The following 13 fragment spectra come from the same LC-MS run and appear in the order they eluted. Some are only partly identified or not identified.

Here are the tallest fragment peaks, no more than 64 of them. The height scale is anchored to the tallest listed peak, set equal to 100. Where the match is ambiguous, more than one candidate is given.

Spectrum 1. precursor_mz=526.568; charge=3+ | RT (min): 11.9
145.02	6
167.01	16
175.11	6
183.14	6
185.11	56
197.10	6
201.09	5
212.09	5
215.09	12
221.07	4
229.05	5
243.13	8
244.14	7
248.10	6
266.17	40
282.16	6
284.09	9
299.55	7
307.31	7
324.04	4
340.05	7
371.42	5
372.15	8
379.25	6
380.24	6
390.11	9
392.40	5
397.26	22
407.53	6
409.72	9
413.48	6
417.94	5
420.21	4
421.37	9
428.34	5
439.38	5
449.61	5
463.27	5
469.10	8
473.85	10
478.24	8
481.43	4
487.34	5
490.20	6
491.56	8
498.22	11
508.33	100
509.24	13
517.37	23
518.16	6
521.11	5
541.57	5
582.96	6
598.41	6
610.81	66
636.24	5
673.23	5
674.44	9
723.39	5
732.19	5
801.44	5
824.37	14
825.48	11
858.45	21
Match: GGGGEPGAHGGAESGASGR[+10.0083] (99%)
Formula: C54[13C]6H94N20[15N]4O26; Cleavages seen: 7 of 18; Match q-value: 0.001; Protein: Zinc finger protein 703 (ZNF703, Q9H7S9); Organism: Homo sapiens
Matched peaks: y14^2+ 610.81, y1 185.11, y10 858.45, y1-H2O 167.01, y11^2+ 498.22, y9 801.44, b4 229.05, y7 673.23

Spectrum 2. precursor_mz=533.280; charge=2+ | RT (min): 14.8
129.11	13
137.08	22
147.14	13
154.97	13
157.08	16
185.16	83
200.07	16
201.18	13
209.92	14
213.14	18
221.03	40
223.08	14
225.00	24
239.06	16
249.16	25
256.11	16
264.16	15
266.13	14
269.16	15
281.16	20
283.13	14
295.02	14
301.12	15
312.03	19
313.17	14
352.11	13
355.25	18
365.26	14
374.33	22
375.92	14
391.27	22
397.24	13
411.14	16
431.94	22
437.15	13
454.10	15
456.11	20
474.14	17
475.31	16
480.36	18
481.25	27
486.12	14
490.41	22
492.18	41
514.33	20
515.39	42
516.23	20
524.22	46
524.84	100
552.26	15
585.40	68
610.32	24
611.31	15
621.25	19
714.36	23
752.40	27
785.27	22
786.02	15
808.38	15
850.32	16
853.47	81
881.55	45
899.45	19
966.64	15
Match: NR[+10.0083]AEASLER[+10.0083] (99%)
Formula: C29[13C]12H72N8[15N]8O16; Cleavages seen: 6 of 8; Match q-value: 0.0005; Protein: SUMO-activating enzyme subunit 1 (SAE1, Q9UBE0); Organism: Homo sapiens
Matched peaks: y1 185.16, y5 585.40, precursor-H2O^2+ 524.22, b8 881.55, b7 752.40, b4 481.25, y6 714.36, y7 785.27, b2 281.16, y4 514.33, b6-H2O 621.25, b2-NH3 264.16, b5 552.26, b3 352.11

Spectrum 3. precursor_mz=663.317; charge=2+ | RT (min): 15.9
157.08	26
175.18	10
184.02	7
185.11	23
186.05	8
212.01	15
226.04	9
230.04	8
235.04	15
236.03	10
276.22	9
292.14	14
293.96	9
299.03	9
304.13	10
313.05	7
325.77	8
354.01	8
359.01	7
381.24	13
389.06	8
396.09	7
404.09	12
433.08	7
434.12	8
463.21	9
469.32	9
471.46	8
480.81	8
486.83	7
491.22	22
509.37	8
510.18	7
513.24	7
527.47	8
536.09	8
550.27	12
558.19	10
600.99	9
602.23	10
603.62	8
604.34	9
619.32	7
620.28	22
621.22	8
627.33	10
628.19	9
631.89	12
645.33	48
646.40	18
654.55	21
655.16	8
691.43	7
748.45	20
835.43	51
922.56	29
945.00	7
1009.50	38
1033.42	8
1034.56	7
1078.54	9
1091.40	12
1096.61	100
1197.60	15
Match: [+57.0215]-ATSSSSGSLSATGR (65%); alternatively anything else (35%)
Matched peaks: y12 1096.61, y9 835.43, y11 1009.50, y10 922.56, y1-H2O 157.08, b5 or y5 491.22, precursor-H2O^2+ 654.55, y8 748.45, y13 1197.60, a6 550.27, b4 or y4 404.09, y1 175.18, y12-H2O 1078.54, a5 463.21, y6 604.34, b2 230.04, y7 691.43

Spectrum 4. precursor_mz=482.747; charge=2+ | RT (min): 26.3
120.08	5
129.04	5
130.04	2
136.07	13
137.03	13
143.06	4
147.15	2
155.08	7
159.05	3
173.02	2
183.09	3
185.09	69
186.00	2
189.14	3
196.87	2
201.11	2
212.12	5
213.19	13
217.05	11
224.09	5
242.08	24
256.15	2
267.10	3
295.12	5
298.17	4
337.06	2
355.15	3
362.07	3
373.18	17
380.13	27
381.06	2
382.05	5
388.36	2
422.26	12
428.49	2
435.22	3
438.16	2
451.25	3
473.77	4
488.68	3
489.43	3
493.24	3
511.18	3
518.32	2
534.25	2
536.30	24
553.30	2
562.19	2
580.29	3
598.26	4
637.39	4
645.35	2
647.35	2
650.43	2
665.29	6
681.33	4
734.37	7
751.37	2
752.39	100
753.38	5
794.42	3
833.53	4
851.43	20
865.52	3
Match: LVSEYMSK[+8.0142] (99%)
Formula: C36[13C]6H69N7[15N]2O14S; Cleavages seen: 7 of 7; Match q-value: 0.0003; Protein: Alcohol dehydrogenase class-3 (ADH5, P11766); Organism: Homo sapiens
Matched peaks: y6 752.39, a2 185.09, y4 536.30, y2 242.08, y7 851.43, y3 373.18, y1-H2O 137.03, imm. Y 136.07, b2 213.19, y6-H2O 734.37, y1 155.08, y5 665.29, y6 isotope 753.38, y3-H2O 355.15, y5-H2O 647.35, y4-H2O 518.32

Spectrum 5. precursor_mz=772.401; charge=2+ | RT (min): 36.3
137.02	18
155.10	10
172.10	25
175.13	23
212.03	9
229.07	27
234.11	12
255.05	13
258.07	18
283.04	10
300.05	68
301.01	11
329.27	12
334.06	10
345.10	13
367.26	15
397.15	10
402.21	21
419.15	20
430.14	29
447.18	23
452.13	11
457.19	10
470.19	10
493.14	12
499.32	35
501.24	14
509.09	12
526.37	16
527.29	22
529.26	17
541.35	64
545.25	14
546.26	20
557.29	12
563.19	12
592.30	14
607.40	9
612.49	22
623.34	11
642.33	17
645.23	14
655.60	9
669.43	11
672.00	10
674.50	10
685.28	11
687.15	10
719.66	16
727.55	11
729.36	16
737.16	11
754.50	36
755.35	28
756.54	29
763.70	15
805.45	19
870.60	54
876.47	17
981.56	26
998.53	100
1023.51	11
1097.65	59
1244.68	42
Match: [+57.0215]-GGGAFVQNSQPVAVR (55%); alternatively anything else (45%)
Matched peaks: y9 998.53, b4 300.05, y5 541.35, y10 1097.65, y8 870.60, y11 1244.68, y7 756.54, b3 229.07, y9-NH3 981.56, b2 172.10, y1 175.13, b5 447.18, b6 546.26, a5 419.15, precursor-H2O^2+ 763.70, y3 345.10, y6 669.43, y13^2+ 687.15

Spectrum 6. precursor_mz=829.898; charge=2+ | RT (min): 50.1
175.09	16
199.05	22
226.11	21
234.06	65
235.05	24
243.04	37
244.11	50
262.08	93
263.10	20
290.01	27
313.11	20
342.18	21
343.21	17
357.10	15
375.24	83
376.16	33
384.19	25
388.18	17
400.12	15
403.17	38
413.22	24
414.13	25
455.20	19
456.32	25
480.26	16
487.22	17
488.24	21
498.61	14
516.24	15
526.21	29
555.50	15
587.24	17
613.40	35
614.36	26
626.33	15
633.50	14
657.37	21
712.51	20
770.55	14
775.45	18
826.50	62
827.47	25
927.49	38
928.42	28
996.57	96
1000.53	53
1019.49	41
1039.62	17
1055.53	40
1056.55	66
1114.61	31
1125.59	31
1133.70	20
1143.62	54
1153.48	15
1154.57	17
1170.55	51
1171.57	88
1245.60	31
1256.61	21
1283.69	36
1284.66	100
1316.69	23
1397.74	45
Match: C[+57.0215]ELLSDDSLAVSSPR[+10.0083] (99%)
Formula: C61[13C]6H113N15[15N]4O27S; Cleavages seen: 8 of 14; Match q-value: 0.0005; Protein: Acylamino-acid-releasing enzyme (APEH, P13798); Organism: Homo sapiens
Matched peaks: a2 262.08, a3 375.24, y10 1056.55, y8 826.50, y11 1143.62, b3 403.17, b2 290.01, y8^2+ 414.13, y4 456.32, y8 isotope 827.47, y12 1256.61, a4 488.24, y10-NH3 1039.62, b4 516.24, y5 555.50, y6 626.33

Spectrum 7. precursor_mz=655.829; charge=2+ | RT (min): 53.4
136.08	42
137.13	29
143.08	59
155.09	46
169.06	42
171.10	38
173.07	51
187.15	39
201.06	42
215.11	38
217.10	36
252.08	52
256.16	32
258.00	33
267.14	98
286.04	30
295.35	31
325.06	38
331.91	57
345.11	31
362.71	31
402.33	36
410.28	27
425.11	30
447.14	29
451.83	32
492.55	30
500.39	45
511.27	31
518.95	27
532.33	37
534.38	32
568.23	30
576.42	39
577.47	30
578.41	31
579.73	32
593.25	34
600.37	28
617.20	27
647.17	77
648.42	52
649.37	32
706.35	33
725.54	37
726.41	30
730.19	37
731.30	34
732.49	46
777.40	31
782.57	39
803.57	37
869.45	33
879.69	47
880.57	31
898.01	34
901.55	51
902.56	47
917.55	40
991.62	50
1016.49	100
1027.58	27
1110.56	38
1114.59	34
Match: FFDTNTSVLMK[+8.0142] (99%)
Formula: C53[13C]6H91N11[15N]2O18S; Cleavages seen: 5 of 10; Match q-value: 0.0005; Protein: Cytoskeleton-associated protein 5 (CKAP5, Q14008); Organism: Homo sapiens
Matched peaks: y9 1016.49, a2 267.14, precursor-H2O^2+ 647.17, y8 901.55, y1 155.09, b4 511.27, y2 286.04, b3 410.28

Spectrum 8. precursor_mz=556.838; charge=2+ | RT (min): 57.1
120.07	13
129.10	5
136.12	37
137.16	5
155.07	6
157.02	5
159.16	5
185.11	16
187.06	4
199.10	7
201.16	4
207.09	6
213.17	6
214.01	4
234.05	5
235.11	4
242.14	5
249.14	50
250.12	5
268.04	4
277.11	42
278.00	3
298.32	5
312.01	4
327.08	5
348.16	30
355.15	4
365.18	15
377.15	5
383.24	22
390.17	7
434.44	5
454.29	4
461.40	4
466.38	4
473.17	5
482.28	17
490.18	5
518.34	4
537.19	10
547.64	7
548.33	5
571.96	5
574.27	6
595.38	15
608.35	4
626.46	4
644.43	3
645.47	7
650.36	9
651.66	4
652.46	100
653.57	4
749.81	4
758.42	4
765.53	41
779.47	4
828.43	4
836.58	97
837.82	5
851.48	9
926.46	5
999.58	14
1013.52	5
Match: LYALGLVPTR[+10.0083] (99%)
Formula: C46[13C]6H87N9[15N]4O13; Cleavages seen: 8 of 9; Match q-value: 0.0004; Protein: U3 small nucleolar ribonucleoprotein protein IMP3 (IMP3, Q9NV31); Organism: Homo sapiens
Matched peaks: y6 652.46, y8 836.58, a2 249.14, b2 277.11, y7 765.53, imm. Y 136.12, b3 348.16, y3 383.24, y4 482.28, y1 185.11, y5 595.38, y3-H2O 365.18, y9 999.58, y6 isotope 653.57, b5 518.34, b4 461.40

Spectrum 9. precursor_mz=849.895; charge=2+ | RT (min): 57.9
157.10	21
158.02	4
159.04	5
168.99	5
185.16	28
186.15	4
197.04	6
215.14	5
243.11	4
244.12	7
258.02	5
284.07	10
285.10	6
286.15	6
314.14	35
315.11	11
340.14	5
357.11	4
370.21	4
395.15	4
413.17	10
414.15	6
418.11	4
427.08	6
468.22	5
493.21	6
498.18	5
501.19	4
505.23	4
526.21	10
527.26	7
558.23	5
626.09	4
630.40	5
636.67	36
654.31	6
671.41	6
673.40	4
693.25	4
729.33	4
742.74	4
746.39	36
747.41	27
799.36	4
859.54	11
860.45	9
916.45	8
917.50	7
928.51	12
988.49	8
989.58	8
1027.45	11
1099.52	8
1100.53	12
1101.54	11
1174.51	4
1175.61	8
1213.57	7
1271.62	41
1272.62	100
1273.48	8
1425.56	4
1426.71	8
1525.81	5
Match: ELDQWVEQLNEC[+57.0215]K[+8.0142] (90%)
Formula: C66[13C]6H111N17[15N]2O26S; Cleavages seen: 6 of 12; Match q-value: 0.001; Protein: Serine/threonine-protein phosphatase 2A catalytic subunit beta isoform (PPP2CB, P62714); Organism: Homo sapiens
Matched peaks: y7 928.51, y8 1027.45, y9 1213.57, y3-NH3 427.08, imm. W 159.04, a2 215.14, y4 558.23, b4-H2O 468.22, b3-H2O 340.14, y6 799.36, b2 243.11

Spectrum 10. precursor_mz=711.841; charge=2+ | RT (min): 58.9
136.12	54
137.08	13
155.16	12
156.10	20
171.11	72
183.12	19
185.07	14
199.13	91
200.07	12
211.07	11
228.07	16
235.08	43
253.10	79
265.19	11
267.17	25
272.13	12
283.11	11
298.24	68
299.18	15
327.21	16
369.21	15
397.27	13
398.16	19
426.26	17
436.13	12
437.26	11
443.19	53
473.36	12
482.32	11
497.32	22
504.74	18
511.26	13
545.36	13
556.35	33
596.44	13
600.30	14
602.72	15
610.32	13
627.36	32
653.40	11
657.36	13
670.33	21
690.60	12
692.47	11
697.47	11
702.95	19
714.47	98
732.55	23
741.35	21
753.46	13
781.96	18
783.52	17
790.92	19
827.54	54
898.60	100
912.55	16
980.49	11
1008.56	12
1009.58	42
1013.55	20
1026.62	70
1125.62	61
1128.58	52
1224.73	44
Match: FFDTELENLER[+10.0083] (85%); alternatively anything else (15%)
Formula: C57[13C]6H93N11[15N]4O22; Cleavages seen: 6 of 10; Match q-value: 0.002; Protein: Serine/threonine-protein kinase 10 (STK10, O94804); Organism: Homo sapiens
Matched peaks: y9 1128.58, a2 267.17, y5 670.33, y8 1013.55, precursor-H2O^2+ 702.95, y6 783.52, y7 912.55, y1 185.07, b4 511.26, b6 753.46, y5-NH3 653.40

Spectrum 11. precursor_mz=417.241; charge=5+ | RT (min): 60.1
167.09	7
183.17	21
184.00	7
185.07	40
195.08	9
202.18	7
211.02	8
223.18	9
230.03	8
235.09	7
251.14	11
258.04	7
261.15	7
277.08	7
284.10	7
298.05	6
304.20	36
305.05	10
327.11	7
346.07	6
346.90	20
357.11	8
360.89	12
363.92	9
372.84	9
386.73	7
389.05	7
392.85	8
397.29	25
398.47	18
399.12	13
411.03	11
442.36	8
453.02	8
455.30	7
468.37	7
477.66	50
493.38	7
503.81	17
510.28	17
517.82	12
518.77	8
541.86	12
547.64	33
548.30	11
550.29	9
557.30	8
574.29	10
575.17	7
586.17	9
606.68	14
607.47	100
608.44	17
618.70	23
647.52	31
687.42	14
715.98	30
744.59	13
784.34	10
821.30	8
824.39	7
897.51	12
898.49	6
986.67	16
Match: VINDPIHGHIELHPLLVR[+10.0083] (99%)
Formula: C89[13C]6H154N24[15N]4O24; Cleavages seen: 12 of 17; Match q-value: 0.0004; Protein: Deoxynucleoside triphosphate triphosphohydrolase SAMHD1 (SAMHD1, Q9Y3Z3); Organism: Homo sapiens
Matched peaks: y5 607.47, y12^3+ 477.66, y1 185.07, y5^2+ 304.20, y14^3+ 547.64, y11^2+ 647.52, y12^2+ 715.98, y3 397.29, y5 isotope 608.44, y4 510.28, y8 986.67, y6 744.59, y9^2+ 550.29, b2-H2O 195.08, y6^2+ 372.84, y15^3+ 586.17, y14^2+ 821.30, b4 442.36, y2 284.10, b3 327.11, y4-NH3 493.38, y1-H2O 167.09

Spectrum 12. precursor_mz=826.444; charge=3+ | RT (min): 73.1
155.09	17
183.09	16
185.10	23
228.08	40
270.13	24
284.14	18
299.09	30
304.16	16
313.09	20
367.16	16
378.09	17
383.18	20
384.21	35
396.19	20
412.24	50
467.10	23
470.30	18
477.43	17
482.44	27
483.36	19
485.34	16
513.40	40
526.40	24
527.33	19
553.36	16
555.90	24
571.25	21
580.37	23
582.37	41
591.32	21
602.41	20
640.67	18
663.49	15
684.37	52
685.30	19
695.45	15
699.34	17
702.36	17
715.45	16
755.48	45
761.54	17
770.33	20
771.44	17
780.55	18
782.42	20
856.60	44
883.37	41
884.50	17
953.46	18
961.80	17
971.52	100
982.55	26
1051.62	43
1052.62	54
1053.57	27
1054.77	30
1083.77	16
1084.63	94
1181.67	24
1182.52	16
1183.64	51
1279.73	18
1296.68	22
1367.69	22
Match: GVAALTSDPAVQAIVLDTASDVLDK[+8.0142] (99%)
Formula: C101[13C]6H181N25[15N]2O39; Cleavages seen: 18 of 24; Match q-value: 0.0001; Protein: Talin-1 (TLN1, Q9Y490); Organism: Homo sapiens
Matched peaks: y9 971.52, y10 1084.63, y6 684.37, y11 1183.64, b5 412.24, y7 755.48, y8 856.60, b10 883.37, b7-H2O or b13-H2O^2+ 582.37, b3 228.08, b6 513.40, b4 or y5^2+ 299.09, y4 482.44, b11 982.55, b12^2+ 555.90, b13 1181.67, y2 270.13, y5-NH3 580.37, y13 1367.69, y12 1296.68, b13^2+ 591.32, y3 383.18, y6 isotope 685.30, y12-NH3 1279.73, y9-H2O 953.46, y1 155.09, b10 isotope 884.50, b8 715.45, b13 isotope 1182.52, a6 485.34

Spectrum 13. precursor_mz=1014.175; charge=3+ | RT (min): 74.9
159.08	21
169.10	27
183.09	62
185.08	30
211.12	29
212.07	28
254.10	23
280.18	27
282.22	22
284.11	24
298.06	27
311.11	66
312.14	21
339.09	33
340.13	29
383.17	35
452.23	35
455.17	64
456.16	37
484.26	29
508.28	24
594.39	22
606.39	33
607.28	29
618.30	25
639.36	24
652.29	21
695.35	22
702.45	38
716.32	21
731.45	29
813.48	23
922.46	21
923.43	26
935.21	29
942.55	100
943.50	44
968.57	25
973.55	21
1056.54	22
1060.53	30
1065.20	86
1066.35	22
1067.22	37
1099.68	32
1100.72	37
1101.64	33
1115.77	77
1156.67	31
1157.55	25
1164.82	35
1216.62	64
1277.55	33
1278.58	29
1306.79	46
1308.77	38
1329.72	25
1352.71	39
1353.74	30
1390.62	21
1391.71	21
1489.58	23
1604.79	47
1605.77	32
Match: AENNPWVTPIADQFQLGVSHVFEYIR[+10.0083] (90%)
Formula: C134[13C]6H204N32[15N]4O40; Cleavages seen: 11 of 25; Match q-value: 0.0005; Protein: Ras suppressor protein 1 (RSU1, Q15404); Organism: Homo sapiens
Matched peaks: y18^2+ 1065.20, y19^2+ 1115.77, y10 1216.62, b2-H2O 183.09, y13 1604.79, y22^2+ 1306.79, b12 1308.77, y20^2+ 1164.82, y13 isotope 1605.77, y8 1060.53, y1 185.08, y2 or b3-NH3 298.06, y2-H2O 280.18, y11 1329.72, b5-H2O 508.28, y18-NH3^2+ or y18-H2O^2+ 1056.54, b6-NH3 695.35, imm. W 159.08, y7 973.55

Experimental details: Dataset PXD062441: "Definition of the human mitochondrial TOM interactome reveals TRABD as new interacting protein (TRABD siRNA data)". organism=Homo sapiens. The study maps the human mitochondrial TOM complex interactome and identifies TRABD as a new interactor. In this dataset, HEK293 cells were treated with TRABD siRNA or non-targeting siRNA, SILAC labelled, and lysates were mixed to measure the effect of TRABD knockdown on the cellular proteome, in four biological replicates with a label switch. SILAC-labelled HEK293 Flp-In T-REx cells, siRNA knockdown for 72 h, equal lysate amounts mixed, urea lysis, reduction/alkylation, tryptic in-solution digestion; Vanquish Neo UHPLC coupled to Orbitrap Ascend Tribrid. Sample conditions: strain: HEK293 Flp-In T-REx; material: whole cell lysate; medium: SILAC DMEM high glucose with 10% dialyzed FBS; time: 72 h after siRNA transfection; silac mix: TRABD siRNA versus non-targeting siRNA. Digestion: trypsin. Spectra were acquired by HCD fragmentation; the instrument was Orbitrap Ascend. Fragments were measured at unit resolution, so match them within 0.5 m/z.